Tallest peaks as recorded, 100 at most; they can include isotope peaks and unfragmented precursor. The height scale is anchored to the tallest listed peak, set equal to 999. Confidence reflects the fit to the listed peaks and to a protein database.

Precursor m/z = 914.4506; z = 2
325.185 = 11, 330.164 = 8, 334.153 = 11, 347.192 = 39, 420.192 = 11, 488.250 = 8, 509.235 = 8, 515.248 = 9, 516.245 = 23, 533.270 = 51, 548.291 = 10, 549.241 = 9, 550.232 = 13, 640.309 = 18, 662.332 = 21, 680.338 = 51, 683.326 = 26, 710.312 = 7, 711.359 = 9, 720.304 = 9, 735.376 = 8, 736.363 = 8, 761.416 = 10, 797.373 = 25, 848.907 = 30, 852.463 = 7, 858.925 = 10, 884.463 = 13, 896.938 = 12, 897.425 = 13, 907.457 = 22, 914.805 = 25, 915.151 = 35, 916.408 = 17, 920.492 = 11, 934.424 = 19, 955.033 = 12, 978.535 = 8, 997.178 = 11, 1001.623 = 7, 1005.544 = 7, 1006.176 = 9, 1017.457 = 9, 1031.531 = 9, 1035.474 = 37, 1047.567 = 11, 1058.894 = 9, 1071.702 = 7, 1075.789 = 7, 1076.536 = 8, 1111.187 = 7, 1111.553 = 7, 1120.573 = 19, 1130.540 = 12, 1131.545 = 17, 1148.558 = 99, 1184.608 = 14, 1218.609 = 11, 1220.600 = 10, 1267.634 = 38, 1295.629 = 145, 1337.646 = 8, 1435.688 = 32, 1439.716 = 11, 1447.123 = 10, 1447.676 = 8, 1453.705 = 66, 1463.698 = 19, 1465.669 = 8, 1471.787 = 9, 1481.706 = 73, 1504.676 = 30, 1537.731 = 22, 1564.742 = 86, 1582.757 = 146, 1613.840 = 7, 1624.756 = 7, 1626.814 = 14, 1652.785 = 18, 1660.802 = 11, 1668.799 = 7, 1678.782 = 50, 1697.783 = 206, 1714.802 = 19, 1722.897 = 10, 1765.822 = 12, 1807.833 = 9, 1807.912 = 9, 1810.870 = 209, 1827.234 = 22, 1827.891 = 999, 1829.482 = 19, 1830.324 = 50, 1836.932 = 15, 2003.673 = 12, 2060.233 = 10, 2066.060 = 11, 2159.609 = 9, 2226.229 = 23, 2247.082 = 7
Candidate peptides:
- FNGGGHINHTIFWTNL (high)
Modifications: none
Molecular formula: C85H118N24O22
Calculated monoisotopic mass: 1826.8853 Da
Error: +0.8 ppm
Explained intensity: 62%
Taxon: Mus musculus
Cleavage: one end was not made by the enzyme
Order not fixed by the main ion series: F1-I7
Peak annotations:
y3-NH3 330.164
y3 347.192
b10-H2O²⁺ 509.235
y4-NH3 516.245
y4 533.270
y5-H2O 662.332
y5 680.338
b7 683.326
b8 797.373
b15²⁺ 848.907
b9-H2O 916.408
b9 934.424
b10-H2O 1017.457
y8 1031.531
b10 1035.474
b11-H2O 1130.540
b11-NH3 1131.545
b11 1148.558
a12 1267.634
b12 1295.629
a13 1453.705
b13-H2O 1463.698
b13 1481.706
b14-H2O 1564.742
b14 1582.757
b15-H2O 1678.782
p 1827.891

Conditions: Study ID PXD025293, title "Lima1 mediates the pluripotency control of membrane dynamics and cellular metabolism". The specimen is from Mus musculus. Conditions of this sample: treatment: proximity-dependent biotinylation of Lima1 interactors; extract: anti-biotin antibody enrichment of biotinylated peptides. Cleaved with trypsin. The instrument used was timsTOF Pro. The software merged each recognised isotope cluster into one peak at charge 1.